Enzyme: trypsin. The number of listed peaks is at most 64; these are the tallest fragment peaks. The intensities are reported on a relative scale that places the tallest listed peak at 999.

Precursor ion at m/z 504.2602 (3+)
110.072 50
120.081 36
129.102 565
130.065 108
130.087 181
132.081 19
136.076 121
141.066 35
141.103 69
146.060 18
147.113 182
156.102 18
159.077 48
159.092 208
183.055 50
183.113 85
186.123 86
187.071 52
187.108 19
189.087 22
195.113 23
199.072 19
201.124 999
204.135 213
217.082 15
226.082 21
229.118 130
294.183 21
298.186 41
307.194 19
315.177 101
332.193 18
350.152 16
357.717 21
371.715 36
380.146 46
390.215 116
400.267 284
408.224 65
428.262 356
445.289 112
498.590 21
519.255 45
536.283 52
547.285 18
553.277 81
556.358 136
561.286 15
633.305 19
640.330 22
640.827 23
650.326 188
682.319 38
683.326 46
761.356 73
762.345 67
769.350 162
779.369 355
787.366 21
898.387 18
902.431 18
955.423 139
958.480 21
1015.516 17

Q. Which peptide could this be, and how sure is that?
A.
#1 RTGIKGESEYWGK (prob. 99%)

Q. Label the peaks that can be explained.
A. y(1) (147.113), y(2) (204.135), y(3) (390.215), y(4) (553.277), y(5) (682.319), y(6) (769.350), y(7) (898.387), y(8) (955.423), b(3) (315.177), b(4) (428.262), b(5) (556.358), b(6)^2 (307.194), b(7)^2 (371.715), b(10)^2 (561.286), y(1)-18 (129.102), y(1)-17 (130.087), y(2)-18 (186.123), y(2)-17 (187.108), b(6)-18^2 (298.186), a(4) (400.267), precursor-17^3 (498.590), internal SEY (380.146), Y immonium (136.076), W immonium (159.092)